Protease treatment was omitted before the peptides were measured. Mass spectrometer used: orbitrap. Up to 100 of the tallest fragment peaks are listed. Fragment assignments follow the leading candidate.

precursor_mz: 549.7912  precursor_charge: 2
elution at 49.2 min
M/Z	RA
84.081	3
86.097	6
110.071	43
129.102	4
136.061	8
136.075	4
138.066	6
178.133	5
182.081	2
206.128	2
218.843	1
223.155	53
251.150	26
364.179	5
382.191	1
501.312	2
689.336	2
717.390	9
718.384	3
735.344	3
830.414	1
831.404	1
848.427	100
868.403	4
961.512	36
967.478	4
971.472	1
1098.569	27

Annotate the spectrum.
501.31 y4 | 717.39 y6 +SE | 848.43 y7 +M | 961.51 y8 +I | 251.15 b2 +HI | 382.19 b3 +M | 868.40 b7 | 967.48 b8 +V | 830.41 y7-18 | 831.40 y7-17 | 364.18 b3-18 | 223.16 a2 | 1098.57 precursor | 86.10 Imm-L/I | 110.07 Imm-H

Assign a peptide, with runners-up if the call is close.
- HIMSERNVL, secure

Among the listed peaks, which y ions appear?
y4, y6, y7 and y8.

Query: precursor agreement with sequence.
We calculate m/z 549.7899, so the error is +2.4 ppm.